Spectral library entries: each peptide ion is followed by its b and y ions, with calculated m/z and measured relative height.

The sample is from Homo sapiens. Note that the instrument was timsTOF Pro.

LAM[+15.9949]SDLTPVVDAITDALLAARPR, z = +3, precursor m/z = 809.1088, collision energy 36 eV
419.196(30) [b4]
634.378(51) [y12++]
647.307(66) [b6]
748.355(21) [b7]
839.486(49) [y16++]
867.552(64) [y8]
890.010(37) [y17++]
946.552(58) [y18++]
1004.065(100) [y19++]
1047.581(70) [y20++]

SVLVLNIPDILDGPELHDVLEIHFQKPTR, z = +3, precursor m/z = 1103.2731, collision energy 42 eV
399.260(100) [b4]
512.344(32) [b5]
626.387(29) [b6]
739.471(27) [b7]
1066.050(19) [y18++]
1285.174(70) [y22++]
1341.716(29) [y23++]
1398.738(27) [y24++]
1455.280(44) [y25++]

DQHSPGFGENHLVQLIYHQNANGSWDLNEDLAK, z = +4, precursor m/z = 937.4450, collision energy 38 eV
381.152(49) [b3]
468.184(99) [b4]
565.237(61) [b5]
603.750(46) [b11++]
622.258(64) [b6]
689.346(39) [y6]
769.326(46) [b7]
773.855(6) [b14++]
802.430(40) [y7]
826.348(44) [b8]
830.397(100) [b15++]
917.457(44) [y8]
968.471(50) [b17++]
1069.433(71) [b10]
1214.598(65) [y21++]
1271.140(26) [y22++]
1361.633(6) [y12]
1546.713(33) [y14]

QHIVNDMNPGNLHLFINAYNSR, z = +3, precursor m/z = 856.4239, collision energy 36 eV
266.125(38) [b2]
376.194(18) [y3]
379.209(77) [b3]
478.277(24) [b4]
539.257(36) [y4]
610.294(28) [y5]
610.777(43) [b11++]
617.820(18) [y10++]
667.320(37) [b12++]
707.347(14) [b6]
724.337(75) [y6]
731.383(45) [y12++]
735.849(41) [b13++]
759.894(38) [y13++]
792.391(28) [b14++]
808.421(66) [y14++]
837.421(28) [y7]
838.388(27) [b7]
865.442(53) [y15++]
865.925(66) [b15++]
922.467(47) [b16++]
930.962(51) [y16++]
952.431(38) [b8]
979.489(39) [b17++]
984.490(65) [y8]
988.476(34) [y17++]
1045.497(38) [y18++]
1095.031(70) [y19++]
1096.539(36) [b19++]
1097.574(27) [y9]
1106.505(21) [b10]
1151.573(100) [y20++]
1153.560(38) [b20++]
1220.548(24) [b11]
1234.633(30) [y10]
1333.632(21) [b12]
1347.717(23) [y11]